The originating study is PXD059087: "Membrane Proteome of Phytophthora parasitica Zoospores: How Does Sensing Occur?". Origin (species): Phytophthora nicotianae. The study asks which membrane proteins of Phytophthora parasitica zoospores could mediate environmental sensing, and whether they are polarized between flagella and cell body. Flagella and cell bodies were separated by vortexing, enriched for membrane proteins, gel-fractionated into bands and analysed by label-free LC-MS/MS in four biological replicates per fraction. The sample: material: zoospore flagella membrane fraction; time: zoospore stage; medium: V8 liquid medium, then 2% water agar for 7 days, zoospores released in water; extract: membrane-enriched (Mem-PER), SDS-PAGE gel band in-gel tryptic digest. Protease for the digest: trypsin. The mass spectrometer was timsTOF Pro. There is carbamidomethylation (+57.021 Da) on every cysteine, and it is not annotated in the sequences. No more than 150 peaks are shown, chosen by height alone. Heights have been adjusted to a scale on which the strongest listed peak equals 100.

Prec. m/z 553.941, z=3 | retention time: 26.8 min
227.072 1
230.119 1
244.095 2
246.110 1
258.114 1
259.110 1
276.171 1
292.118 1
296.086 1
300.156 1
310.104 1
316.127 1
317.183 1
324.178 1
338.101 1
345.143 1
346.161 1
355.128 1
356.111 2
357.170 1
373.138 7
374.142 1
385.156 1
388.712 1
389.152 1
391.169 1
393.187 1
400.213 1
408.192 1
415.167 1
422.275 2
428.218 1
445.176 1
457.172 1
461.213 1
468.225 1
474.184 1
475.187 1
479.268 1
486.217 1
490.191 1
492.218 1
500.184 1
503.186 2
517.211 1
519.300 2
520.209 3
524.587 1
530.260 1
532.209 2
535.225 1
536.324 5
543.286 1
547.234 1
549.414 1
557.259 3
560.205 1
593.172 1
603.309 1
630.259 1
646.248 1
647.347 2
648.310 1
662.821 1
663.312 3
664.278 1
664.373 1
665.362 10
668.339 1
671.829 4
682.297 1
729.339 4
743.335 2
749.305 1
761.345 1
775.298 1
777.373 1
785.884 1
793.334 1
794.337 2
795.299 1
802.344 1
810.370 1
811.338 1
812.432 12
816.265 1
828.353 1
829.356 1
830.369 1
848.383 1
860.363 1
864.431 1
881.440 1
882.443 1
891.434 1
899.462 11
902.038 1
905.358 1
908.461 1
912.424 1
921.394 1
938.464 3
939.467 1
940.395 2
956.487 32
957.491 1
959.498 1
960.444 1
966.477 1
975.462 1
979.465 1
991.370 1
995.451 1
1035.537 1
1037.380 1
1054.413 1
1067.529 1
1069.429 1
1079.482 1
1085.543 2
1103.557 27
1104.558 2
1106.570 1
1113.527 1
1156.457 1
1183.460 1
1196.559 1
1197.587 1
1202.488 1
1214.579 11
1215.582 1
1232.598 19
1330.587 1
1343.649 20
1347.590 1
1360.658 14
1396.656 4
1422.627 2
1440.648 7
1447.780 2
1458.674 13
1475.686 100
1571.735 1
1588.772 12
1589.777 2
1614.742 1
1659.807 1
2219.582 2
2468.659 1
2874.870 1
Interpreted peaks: [(244.10, "internal DQ"), (276.17, "internal FK"), (300.16, "b3"), (324.18, "y5-18^2+"), (355.13, "internal DQE-18"), (373.14, "internal DQE"), (374.14, "internal DQE isotope"), (422.28, "y3"), (428.22, "b4"), (519.30, "y4-17"), (520.21, "internal DQEF"), (530.26, "y13^3+"), (536.32, "y4"), (557.26, "b5"), (647.35, "y5-18"), (665.36, "y5"), (671.83, "y11-18^2+"), (729.34, "y12-18^2+"), (743.34, "b7-18"), (761.35, "b7"), (785.88, "y13-18^2+"), (812.43, "y6"), (830.37, "b8-18"), (848.38, "b8"), (899.46, "y7"), (956.49, "y8"), (957.49, "y8 isotope"), (995.45, "b9"), (1085.54, "y9-18"), (1103.56, "y9"), (1104.56, "y9 isotope"), (1214.58, "y10-18"), (1215.58, "y10-18 isotope"), (1232.60, "y10"), (1360.66, "y11"), (1475.69, "y12"), (1571.74, "y13-17"), (1588.77, "y13"), (1589.78, "y13 isotope"), (1659.81, "precursor")]
Candidates, best first:
1) AIDQEFGSFENFKK (0.99)
Modified residues: none
Chemical formula: C76H110N18O24
Calculated monoisotopic mass: 1658.7940 Da
Matched intensity: 72%
Bond coverage: 11 of 13
Observed mass: 1658.801 Da